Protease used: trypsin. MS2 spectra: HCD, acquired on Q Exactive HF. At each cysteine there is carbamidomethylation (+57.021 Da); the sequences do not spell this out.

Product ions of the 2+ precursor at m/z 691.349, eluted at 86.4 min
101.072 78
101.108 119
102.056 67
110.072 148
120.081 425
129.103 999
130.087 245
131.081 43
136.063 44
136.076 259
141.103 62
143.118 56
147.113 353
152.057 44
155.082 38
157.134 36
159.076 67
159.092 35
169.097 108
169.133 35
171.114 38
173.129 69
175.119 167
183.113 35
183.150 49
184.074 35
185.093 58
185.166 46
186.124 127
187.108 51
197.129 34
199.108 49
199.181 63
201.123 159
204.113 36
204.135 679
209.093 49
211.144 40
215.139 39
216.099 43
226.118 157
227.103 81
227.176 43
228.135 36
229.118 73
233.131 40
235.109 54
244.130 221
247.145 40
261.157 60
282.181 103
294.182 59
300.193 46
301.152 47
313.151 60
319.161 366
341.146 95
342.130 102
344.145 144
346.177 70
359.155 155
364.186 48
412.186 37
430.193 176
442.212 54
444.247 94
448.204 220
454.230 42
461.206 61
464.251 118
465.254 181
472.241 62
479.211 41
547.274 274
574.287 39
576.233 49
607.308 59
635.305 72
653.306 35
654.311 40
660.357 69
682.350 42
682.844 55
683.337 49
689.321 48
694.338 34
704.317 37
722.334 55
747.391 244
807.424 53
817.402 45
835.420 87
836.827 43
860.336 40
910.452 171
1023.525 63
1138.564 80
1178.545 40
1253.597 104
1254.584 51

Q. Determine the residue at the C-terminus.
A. The residue is lysine (K).

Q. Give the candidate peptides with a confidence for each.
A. {"KDDLYSIVEDGK": "99%"}

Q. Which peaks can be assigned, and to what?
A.
- y(1), 147.113
- y(2), 204.135
- y(3), 319.161
- y(4), 448.204
- y(5), 547.274
- y(6), 660.357
- y(7), 747.391
- y(8), 910.452
- y(10), 1138.564
- y(11), 1253.597
- b(2), 244.130
- b(3), 359.155
- b(4), 472.241
- b(5), 635.305
- b(6), 722.334
- b(7), 835.420
- y(1)-H2O, 129.103
- y(1)-NH3, 130.087
- y(2)-H2O, 186.124
- y(2)-NH3, 187.108
- y(3)-H2O, 301.152
- y(4)-H2O, 430.193
- b(2)-H2O, 226.118
- b(2)-NH3, 227.103
- b(3)-H2O, 341.146
- b(3)-NH3, 342.130
- b(4)-H2O, 454.230
- b(7)-H2O, 817.402
- a(1), 101.108
- a(4), 444.247
- a(5), 607.308
- a(6), 694.338
- a(7), 807.424
- internal SI-CO, 173.129
- internal SI-H2O, 183.113
- internal SI, 201.123
- internal DL, 229.118
- internal SIV-H2O, 282.181
- internal SIV, 300.193
- internal DDL, 344.145
- internal LYS-H2O, 346.177
- internal LYS, 364.186
- internal DLYS, 479.211
- Imm-E, 102.056
- Imm-Y, 136.076

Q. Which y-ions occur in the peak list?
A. y1, y2, y3, y4, y5, y6, y7, y8, y10 and y11.

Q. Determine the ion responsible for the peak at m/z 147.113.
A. mz=147.113; ion=y(1); description=the last residue (K), charge 1+

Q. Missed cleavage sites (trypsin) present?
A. No cut occurred after K1, so the count is 1.

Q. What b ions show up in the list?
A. b2, b3, b4, b5, b6 and b7.